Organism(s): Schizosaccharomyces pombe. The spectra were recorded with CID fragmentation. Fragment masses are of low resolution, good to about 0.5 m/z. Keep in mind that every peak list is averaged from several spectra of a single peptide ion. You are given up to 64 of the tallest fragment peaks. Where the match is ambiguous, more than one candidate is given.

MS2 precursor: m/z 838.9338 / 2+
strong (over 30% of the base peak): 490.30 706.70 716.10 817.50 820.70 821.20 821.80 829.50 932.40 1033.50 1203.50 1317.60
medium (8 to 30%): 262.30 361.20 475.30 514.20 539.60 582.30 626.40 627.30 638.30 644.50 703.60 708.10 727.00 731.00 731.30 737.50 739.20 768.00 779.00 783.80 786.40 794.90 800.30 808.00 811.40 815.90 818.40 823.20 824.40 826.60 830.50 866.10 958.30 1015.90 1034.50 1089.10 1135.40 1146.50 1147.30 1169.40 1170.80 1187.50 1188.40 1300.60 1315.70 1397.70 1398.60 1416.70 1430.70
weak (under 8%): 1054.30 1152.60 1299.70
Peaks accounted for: {"y2": 262.30, "y3": 361.20, "y4": 490.30, "b5-NH3": 514.20, "b6-H2O": 626.40, "b6-NH3": 627.30, "b6": 644.50, "y13^2+": 716.10, "y7-NH3": 800.30, "y7": 817.50, "y7 isotope": 818.40, "precursor-H2O^2+": 829.50, "y8": 932.40, "y9": 1033.50, "y9 isotope": 1034.50, "y10": 1146.50, "y10 isotope": 1147.30, "b11": 1187.50, "b11 isotope": 1188.40, "y11": 1203.50, "y12-NH3": 1300.60, "y12": 1317.60, "b13-H2O": 1397.70, "b13-NH3": 1398.60, "y13": 1430.70}
Leading candidate: FVLNGLTDNNVEVSR
Confidence in the match: almost certain
PTMs: none | Formula: C72H117N21O25 | Calculated monoisotopic mass: 1675.8529 Da | Explained intensity: 51% | Bonds covered: 10 of 14